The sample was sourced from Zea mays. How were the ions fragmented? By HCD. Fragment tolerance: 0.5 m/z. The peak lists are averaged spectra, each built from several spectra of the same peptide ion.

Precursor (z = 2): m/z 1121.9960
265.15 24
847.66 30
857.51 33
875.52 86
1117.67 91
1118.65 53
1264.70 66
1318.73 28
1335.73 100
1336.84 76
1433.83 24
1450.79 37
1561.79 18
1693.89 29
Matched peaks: y11 (1335.73), y9 (1117.67), y7 (875.52), y11 13C (1336.84), y10 (1264.70), y9 13C (1118.65), y12 (1450.79), y7-18 (857.51), y14(2+) (847.66), y14 (1693.89), y11-17 (1318.73), a2 (265.15), y12-17 (1433.83), y13-17 (1561.79)
Putative peptide: YEQEDQDAFNQLSEQDRK (90%)
Molecular formula: C93H139N27O38; Monoisotopic mass: 2241.9774 Da; Intensity explained: 100%; Cleavages seen: 6 of 17; Order not shown by the fragments: Y1-E4, D5-Q6, N10-Q11, L12-K18